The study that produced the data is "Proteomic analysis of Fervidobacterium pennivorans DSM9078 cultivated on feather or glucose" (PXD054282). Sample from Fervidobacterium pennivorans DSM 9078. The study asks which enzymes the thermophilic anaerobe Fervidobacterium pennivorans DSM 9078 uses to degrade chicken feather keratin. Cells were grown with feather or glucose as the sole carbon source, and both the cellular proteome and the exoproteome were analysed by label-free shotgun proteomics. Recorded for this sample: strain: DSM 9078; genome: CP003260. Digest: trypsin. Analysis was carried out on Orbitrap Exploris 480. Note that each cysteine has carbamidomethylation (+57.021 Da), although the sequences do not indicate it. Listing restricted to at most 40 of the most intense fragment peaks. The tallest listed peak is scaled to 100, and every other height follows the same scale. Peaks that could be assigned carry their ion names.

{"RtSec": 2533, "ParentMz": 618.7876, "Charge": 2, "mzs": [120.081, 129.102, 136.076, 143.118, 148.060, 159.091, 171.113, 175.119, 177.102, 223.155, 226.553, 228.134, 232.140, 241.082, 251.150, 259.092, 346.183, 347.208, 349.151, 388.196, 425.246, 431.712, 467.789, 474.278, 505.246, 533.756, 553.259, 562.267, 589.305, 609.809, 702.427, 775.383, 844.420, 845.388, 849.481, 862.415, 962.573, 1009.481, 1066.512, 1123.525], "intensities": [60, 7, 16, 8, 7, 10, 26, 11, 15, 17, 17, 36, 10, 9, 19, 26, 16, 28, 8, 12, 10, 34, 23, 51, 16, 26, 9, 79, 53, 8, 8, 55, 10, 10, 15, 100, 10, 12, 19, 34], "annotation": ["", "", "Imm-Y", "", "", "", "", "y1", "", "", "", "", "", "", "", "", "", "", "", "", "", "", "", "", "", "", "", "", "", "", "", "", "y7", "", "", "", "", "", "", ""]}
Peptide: YDNAECVLPR [tentative]